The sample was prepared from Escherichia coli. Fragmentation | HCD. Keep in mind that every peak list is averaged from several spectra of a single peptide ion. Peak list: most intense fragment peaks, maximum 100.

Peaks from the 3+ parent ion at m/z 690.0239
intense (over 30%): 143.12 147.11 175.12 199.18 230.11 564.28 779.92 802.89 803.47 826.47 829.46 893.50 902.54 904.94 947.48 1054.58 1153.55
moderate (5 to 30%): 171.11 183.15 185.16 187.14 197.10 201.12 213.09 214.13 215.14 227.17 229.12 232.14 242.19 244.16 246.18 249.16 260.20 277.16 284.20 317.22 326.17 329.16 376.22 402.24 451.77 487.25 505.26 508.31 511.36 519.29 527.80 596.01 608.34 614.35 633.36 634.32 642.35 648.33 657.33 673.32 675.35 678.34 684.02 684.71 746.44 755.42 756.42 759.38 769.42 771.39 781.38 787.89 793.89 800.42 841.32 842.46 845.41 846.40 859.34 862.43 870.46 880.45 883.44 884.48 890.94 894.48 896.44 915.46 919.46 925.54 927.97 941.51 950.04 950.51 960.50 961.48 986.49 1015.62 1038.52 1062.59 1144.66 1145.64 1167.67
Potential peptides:
1) GRN(deam)RGLAQGTDVSFGSFGLK (confidence 99%)
Formula: C89H142N28O29
Theoretical neutral mass: 2067.0498 Da
Bonds covered: 11 of 19
From protein: Large ribosomal subunit protein uL16 (rplP, P0ADY7)
Protein positions: 15-34
Peaks accounted for:
147.11 → y1+
197.10 → b2-NH3+
214.13 → b2+
242.19 → y2-H2O+
260.20 → y2+
317.22 → y3+
329.16 → b3+
564.28 → b11++
608.34 → y6+
648.33 → b13-H2O++
657.33 → b13++
684.02 → prec-H2O+++
755.42 → y7+
759.38 → b15++
793.89 → b16-H2O++
802.89 → b16++
842.46 → y8+
870.46 → y17++
896.44 → b18-NH3++
904.94 → b18++
919.46 → y18-NH3++
927.97 → y18++
941.51 → y9+
961.48 → b19++
1038.52 → y10-H2O+